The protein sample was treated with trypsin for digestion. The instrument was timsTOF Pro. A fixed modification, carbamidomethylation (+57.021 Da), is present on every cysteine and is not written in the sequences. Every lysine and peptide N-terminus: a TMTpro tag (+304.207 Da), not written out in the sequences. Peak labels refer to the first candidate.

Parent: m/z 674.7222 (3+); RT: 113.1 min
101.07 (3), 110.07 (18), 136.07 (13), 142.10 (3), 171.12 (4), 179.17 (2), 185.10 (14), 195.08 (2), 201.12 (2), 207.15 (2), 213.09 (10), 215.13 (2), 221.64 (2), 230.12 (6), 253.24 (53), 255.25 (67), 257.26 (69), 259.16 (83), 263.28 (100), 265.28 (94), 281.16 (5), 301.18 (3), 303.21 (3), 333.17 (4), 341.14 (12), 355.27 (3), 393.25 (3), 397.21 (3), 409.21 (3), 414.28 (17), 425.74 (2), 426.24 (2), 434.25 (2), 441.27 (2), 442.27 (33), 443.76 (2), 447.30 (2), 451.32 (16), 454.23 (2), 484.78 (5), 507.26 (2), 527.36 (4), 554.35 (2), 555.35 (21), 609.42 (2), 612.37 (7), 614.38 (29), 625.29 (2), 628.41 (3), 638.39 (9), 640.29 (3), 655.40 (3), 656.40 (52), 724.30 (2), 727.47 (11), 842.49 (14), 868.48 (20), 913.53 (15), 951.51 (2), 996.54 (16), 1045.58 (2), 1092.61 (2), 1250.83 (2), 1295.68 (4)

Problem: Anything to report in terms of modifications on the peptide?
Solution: Negative.

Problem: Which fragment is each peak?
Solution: 451.32 y1 +K | 614.38 y2 +Y | 727.47 y3 +L | 842.49 y4 +D | 913.53 y5 +A | 442.27 b1 +H | 221.64 b1++ | 555.35 b2 +I | 656.40 b3 +T | 868.48 b5 +PD | 996.54 b6 +Q | 1295.68 b9 +LAD | 638.39 b3-H2O | 425.74 b5-H2O++ | 414.28 a1 | 527.36 a2 | 628.41 a3 | 341.14 internal-PDQ | 454.23 internal-PDQL | 640.29 internal-PDQLAD | 110.07 immonium H | 136.07 immonium Y

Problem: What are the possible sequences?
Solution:
  HITPDQLADLYK	confident, 99%

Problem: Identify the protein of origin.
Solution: phosphopyruvate hydratase (LOC113830659, A0A9J7JD91), residues 270 to 281 (shared; other genes: 3).